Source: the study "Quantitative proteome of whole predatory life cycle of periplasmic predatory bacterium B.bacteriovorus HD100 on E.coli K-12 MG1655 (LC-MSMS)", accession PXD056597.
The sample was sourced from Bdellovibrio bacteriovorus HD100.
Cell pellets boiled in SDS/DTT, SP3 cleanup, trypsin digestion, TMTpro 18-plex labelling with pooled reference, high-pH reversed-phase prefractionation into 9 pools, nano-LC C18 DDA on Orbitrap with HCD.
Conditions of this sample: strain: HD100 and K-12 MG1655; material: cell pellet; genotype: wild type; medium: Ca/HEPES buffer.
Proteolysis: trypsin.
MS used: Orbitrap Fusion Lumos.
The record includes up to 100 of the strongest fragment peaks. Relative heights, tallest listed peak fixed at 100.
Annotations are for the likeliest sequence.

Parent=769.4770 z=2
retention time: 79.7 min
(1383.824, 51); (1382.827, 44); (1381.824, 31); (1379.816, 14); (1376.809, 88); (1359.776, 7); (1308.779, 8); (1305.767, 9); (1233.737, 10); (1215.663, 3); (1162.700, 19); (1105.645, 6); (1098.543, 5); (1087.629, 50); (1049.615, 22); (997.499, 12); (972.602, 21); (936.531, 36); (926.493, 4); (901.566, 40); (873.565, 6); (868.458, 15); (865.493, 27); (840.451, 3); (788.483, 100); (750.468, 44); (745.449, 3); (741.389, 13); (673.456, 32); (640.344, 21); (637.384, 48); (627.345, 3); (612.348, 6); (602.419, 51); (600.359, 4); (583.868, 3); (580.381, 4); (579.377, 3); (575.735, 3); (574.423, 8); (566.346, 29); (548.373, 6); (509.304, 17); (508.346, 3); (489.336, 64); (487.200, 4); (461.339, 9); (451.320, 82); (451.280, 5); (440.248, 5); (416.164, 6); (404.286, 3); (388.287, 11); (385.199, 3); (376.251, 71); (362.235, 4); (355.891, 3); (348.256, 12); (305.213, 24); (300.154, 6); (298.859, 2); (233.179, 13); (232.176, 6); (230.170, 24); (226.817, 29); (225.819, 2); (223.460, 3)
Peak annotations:
  451.32 y1 +K[TMTpro]
  566.35 y2 +D
  637.38 y3 +A
  750.47 y4 +I
  865.49 y5 +D
  936.53 y6 +A
  1049.62 y7 +L
  1162.70 y8 +L
  376.25 b1 +[TMTpro]-A
  489.34 b2 +L
  602.42 b3 +L
  673.46 b4 +A
  788.48 b5 +D
  901.57 b6 +I
  972.60 b7 +A
  1087.63 b8 +D
  348.26 a1
  461.34 a2
  574.42 a3
  300.15 int LAD
  305.21 whole tag
Shortlist: {"[TMTpro]-ALLADIADK[TMTpro]": "99%"}
Chemical formula: C57[13C]14H122N12[15N]4O20
Monoisotopic mass: 1536.9372 Da
Mass error: +1.4 ppm
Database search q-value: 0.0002
From protein: Polyribonucleotide nucleotidyltransferase (pnp, Q6MMS2)
Location: 278-286
Organism: Bdellovibrio bacteriovorus
Neutral mass: 1536.939 Da
Residues the ladder does not order: none